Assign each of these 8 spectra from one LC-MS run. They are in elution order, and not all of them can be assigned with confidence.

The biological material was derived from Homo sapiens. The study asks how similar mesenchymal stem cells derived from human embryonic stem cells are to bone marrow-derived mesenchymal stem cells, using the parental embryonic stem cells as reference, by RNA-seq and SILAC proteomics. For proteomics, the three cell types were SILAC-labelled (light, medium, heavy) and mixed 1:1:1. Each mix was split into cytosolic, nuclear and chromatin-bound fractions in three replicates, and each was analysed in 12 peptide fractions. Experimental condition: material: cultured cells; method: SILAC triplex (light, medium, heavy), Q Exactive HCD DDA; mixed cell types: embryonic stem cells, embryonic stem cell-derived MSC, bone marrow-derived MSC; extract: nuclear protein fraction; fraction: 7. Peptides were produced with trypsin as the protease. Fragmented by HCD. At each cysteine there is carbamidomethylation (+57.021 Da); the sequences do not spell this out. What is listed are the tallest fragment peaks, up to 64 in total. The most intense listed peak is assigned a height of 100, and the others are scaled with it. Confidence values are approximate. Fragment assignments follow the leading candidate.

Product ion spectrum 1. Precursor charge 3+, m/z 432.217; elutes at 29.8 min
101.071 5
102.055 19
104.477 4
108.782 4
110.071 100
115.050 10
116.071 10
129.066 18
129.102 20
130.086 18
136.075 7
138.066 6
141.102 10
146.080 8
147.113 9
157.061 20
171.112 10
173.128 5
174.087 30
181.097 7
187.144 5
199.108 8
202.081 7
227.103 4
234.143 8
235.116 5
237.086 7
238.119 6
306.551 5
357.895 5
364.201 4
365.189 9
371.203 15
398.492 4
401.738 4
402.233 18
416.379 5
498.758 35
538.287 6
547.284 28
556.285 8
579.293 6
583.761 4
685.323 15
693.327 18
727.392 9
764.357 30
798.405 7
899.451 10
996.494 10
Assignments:
147.113 → y(1)+ +K
234.143 → y(2)+ +S
371.203 → y(3)+ +H
556.285 → y(5)+ +GQ
685.323 → y(6)+ +E
798.405 → y(7)+ +L
899.451 → y(8)+ +T
996.494 → y(9)+ +P
498.758 → y(9)++
547.284 → y(10)++ +P
365.189 → y(10)+++
202.081 → b(2)+ +NS
129.102 → y(1)-H2O+
130.086 → y(1)-NH3+
538.287 → y(10)-H2O++
174.087 → a(2)+
171.112 → int(PT-CO)
181.097 → int(PT-H2O)
199.108 → int(PT)
101.071 → imm(Q)
102.055 → imm(E)
110.071 → imm(H)
Call: NSPPTLEGQHSK, secure
Modified residues: none | Backbone bonds with an ion: 9 of 11 | Protein: Serine/threonine-protein kinase 25 (STK25, O00506)

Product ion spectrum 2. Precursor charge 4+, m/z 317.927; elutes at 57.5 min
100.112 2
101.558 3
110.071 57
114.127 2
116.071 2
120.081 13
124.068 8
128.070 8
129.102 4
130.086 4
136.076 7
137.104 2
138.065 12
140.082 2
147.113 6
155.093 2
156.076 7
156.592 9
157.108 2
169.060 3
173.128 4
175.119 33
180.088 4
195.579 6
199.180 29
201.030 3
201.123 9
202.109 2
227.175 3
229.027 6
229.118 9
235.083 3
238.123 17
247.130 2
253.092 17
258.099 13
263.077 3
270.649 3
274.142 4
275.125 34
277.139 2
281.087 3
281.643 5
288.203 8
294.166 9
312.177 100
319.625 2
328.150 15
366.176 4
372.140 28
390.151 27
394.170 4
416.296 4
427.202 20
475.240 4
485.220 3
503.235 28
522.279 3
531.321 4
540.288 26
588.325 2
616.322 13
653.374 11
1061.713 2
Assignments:
175.119 → y(1)+ +R
312.177 → y(2)+ +H
156.592 → y(2)++
427.202 → y(3)+ +D
540.288 → y(4)+ +I
270.649 → y(4)++
653.374 → y(5)+ +I
275.125 → b(2)+ +HH
138.065 → b(2)++
390.151 → b(3)+ +D
195.579 → b(3)++
503.235 → b(4)+ +I
616.322 → b(5)+ +I
157.108 → y(1)-H2O+
294.166 → y(2)-H2O+
522.279 → y(4)-H2O+
372.140 → b(3)-H2O+
485.220 → b(4)-H2O+
247.130 → a(2)+
475.240 → a(4)+
588.325 → a(5)+
199.180 → int(II-CO)
201.123 → int(DI-CO)
227.175 → int(II)
229.118 → int(DI)
253.092 → int(HD)
366.176 → int(HDI)
110.071 → imm(H)
Call: HHDIIIIDHR, secure
Modified residues: none | Backbone bonds with an ion: 8 of 9 | Protein: High affinity cAMP-specific and IBMX-insensitive 3',5'-cyclic phosphodiesterase 8A (PDE8A, O60658)

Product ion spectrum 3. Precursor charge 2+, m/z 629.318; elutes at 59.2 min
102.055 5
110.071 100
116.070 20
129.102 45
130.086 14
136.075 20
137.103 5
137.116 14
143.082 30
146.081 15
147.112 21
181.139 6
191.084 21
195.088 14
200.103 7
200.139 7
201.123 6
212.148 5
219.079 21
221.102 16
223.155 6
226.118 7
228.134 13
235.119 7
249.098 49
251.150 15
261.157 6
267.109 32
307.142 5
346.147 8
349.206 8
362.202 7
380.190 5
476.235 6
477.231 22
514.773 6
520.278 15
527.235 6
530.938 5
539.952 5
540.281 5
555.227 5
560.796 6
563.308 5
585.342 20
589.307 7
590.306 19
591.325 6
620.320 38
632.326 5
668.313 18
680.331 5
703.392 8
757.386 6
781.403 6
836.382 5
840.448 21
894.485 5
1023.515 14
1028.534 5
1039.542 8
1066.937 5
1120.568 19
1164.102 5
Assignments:
147.112 → y(1)+ +K
261.157 → y(2)+ +N
362.202 → y(3)+ +T
477.231 → y(4)+ +D
590.306 → y(5)+ +I
703.392 → y(6)+ +L
840.448 → y(7)+ +H
1039.542 → y(9)+ +AQ
520.278 → y(9)++
219.079 → b(2)+ +SM
555.227 → b(5)+ +AQH
668.313 → b(6)+ +L
781.403 → b(7)+ +I
129.102 → y(1)-H2O+
130.086 → y(1)-NH3+
191.084 → a(2)+
527.235 → a(5)+
620.320 → parent-H2O++
200.103 → int(AQ)
223.155 → int(HL-CO)
251.150 → int(HL)
110.071 → imm(H)
Call: SMAQHLIDTNK, secure
Modified residues: none | Backbone bonds with an ion: 8 of 10 | Protein: Dedicator of cytokinesis protein 10 (DOCK10, Q96BY6)

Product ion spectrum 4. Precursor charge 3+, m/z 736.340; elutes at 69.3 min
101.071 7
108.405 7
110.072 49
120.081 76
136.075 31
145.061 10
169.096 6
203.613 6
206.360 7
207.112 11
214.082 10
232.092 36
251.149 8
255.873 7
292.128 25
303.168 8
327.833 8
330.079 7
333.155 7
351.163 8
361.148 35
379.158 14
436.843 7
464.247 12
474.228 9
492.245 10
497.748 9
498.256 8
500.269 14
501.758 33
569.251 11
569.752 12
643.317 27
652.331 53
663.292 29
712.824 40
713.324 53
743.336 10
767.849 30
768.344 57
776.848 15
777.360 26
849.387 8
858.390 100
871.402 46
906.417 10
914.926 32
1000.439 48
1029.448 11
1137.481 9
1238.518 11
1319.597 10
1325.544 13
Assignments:
743.336 → y(7)+
871.402 → y(8)+ +Q
1000.439 → y(9)+ +E
1137.481 → y(10)+ +H
569.251 → y(10)++
663.292 → y(12)++ +ST
712.824 → y(13)++ +V
776.848 → y(14)++ +Q
858.390 → y(15)++ +Y
914.926 → y(16)++ +L
145.061 → b(2)+ +SG
232.092 → b(3)+ +S
379.158 → b(4)+ +F
492.245 → b(5)+ +L
768.344 → y(14)-NH3++
849.387 → y(15)-H2O++
906.417 → y(16)-NH3++
214.082 → b(3)-H2O+
361.148 → b(4)-H2O+
474.228 → b(5)-H2O+
1319.597 → b(12)-NH3+
767.849 → b(14)-NH3++
351.163 → a(4)+
464.247 → a(5)+
292.128 → int(YQ)
101.071 → imm(Q)
110.072 → imm(H)
120.081 → imm(F)
136.075 → imm(Y)
569.752 → y(10)++ isotope
713.324 → y(13)++ isotope
Call: SGSFLYQVSTHEQSESAHGR, uncertain or SGSFIYQVSTHEQSESAHGR, uncertain
The I/L forms fit the peaks equally well.

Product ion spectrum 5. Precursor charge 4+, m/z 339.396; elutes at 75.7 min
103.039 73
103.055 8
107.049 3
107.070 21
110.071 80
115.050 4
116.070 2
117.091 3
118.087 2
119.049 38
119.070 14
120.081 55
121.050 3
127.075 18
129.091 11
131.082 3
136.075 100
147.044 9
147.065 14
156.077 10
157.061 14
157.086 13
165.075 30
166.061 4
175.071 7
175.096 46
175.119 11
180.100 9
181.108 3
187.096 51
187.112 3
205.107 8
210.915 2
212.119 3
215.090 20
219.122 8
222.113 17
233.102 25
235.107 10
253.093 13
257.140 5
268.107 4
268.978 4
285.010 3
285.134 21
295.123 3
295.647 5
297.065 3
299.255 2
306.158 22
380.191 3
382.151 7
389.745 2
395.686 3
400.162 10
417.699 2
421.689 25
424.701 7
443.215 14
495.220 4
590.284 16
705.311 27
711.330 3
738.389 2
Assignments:
175.119 → y(1)+ +R
306.158 → y(2)+ +M
443.215 → y(3)+ +H
222.113 → y(3)++
590.284 → y(4)+ +F
295.647 → y(4)++
705.311 → y(5)+ +D
421.689 → y(6)++ +H
495.220 → y(7)++ +F
400.162 → int(DFH)
110.071 → imm(H)
120.081 → imm(F)
136.075 → imm(Y)
Call: YSDFHDFHMR, secure
Modified residues: none | Backbone bonds with an ion: 7 of 9 | Protein: Sorting nexin-13 (SNX13, Q9Y5W8)

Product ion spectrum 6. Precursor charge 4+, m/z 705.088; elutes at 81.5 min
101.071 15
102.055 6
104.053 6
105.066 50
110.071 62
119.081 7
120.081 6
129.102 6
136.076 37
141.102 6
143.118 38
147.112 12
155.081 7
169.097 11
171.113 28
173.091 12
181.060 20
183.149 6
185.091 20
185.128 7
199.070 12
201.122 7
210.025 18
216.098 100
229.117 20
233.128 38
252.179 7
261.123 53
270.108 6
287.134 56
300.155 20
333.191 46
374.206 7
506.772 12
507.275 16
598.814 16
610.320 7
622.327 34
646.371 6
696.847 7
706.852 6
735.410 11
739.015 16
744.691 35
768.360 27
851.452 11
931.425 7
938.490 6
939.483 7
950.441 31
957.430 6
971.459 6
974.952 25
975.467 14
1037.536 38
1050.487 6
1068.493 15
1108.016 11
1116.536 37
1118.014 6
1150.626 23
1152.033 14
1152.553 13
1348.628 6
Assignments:
147.112 → y(1)+ +K
333.191 → y(2)+ +W
1348.628 → y(11)+
931.425 → y(15)++
974.952 → y(16)++ +S
1116.536 → y(19)++ +PSV
744.691 → y(19)+++
1152.033 → y(20)++ +A
768.360 → y(20)+++
216.098 → b(2)+ +SQ
287.134 → b(3)+ +A
129.102 → y(1)-H2O+
1108.016 → y(19)-NH3++
199.070 → b(2)-NH3+
270.108 → b(3)-NH3+
1037.536 → b(11)-H2O+
1152.553 → b(12)-NH3+
141.102 → int(AP-CO)
143.118 → int(AV-CO)
169.097 → int(AP)
171.113 → int(AV)
185.091 → int(PS)
201.122 → int(VE-CO)
229.117 → int(VE)
300.155 → int(AVE)
101.071 → imm(Q)
102.055 → imm(E)
110.071 → imm(H)
136.076 → imm(Y)
Call: SQAVEAPSVSVNHYSPNSHQHIDWK, probable
Modified residues: none | Backbone bonds with an ion: 9 of 24 | Protein: Rho GTPase-activating protein 21 (ARHGAP21, Q5T5U3)

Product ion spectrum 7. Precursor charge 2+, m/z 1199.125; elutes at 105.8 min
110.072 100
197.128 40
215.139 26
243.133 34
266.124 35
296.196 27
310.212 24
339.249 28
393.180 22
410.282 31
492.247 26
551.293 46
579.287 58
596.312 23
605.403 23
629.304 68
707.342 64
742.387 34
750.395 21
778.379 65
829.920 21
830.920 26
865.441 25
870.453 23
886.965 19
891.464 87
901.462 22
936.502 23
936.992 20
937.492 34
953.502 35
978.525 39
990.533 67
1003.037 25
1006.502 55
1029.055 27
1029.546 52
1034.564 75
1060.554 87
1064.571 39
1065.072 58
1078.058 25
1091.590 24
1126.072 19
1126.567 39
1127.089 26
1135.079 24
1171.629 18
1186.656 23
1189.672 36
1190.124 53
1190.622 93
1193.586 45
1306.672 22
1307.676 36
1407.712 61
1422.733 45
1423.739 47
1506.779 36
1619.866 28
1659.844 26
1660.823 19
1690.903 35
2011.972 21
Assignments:
393.180 → y(3)+ +DMK
492.247 → y(4)+ +V
629.304 → y(5)+ +H
742.387 → y(6)+ +L
870.453 → y(7)+ +Q
1193.586 → y(9)+ +WH
1306.672 → y(10)+ +L
1407.712 → y(11)+ +T
1506.779 → y(12)+ +V
1619.866 → y(13)+ +L
1690.903 → y(14)+ +A
978.525 → y(16)++ +HQ
1078.058 → y(18)++ +AQ
243.133 → b(2)+ +LE
579.287 → b(5)+ +AQH
707.342 → b(6)+ +Q
778.379 → b(7)+ +A
891.464 → b(8)+ +L
990.533 → b(9)+ +V
1091.590 → b(10)+ +T
953.502 → b(16)++
1003.037 → b(17)++ +V
1060.554 → b(18)++ +D
1126.072 → b(19)++ +M
901.462 → y(15)-NH3++
1186.656 → b(11)-H2O+
215.139 → a(2)+
551.293 → a(5)+
1190.124 → parent-H2O++
1190.622 → parent-NH3++
266.124 → int(QH)
110.072 → imm(H)
1126.567 → b(19)++ isotope
Call: LEAQHQALVTLWHQLHVDMK, secure
Modified residues: none | Backbone bonds with an ion: 16 of 19 | Protein: Plectin (PLEC, Q15149)

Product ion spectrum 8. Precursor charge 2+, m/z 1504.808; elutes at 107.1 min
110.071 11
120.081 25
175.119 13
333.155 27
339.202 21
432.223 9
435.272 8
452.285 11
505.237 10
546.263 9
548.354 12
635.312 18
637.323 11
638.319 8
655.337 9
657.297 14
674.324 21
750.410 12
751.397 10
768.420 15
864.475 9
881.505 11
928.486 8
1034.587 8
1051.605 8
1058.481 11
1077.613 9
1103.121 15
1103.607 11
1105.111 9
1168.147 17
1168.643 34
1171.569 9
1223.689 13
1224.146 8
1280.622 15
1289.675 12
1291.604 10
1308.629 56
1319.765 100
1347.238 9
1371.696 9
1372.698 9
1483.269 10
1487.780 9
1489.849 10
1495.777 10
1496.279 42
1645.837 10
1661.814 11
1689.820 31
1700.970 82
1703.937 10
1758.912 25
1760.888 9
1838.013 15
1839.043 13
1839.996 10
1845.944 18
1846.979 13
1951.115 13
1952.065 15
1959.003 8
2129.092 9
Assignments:
175.119 → y(1)+ +R
435.272 → y(3)+ +LF
548.354 → y(4)+ +L
1319.765 → y(11)+
1700.970 → y(15)+
1838.013 → y(16)+ +H
1951.115 → y(17)+ +L
1168.147 → y(21)++
333.155 → b(3)+ +NAF
432.223 → b(4)+ +V
546.263 → b(5)+ +N
674.324 → b(6)+ +Q
1058.481 → b(10)+
1171.569 → b(11)+ +L
1308.629 → b(12)+ +H
1689.820 → b(16)+
657.297 → b(6)-NH3+
1291.604 → b(12)-NH3+
1495.777 → parent-H2O++
1496.279 → parent-NH3++
635.312 → int(PTADLH)
110.071 → imm(H)
120.081 → imm(F)
1168.643 → y(21)++ isotope
Call: NAFVNQPTADLHPNGLPPSYTIILLFR, probable
Modified residues: none | Backbone bonds with an ion: 11 of 26 | Protein: Collagen alpha-1(XII) chain (COL12A1, Q99715)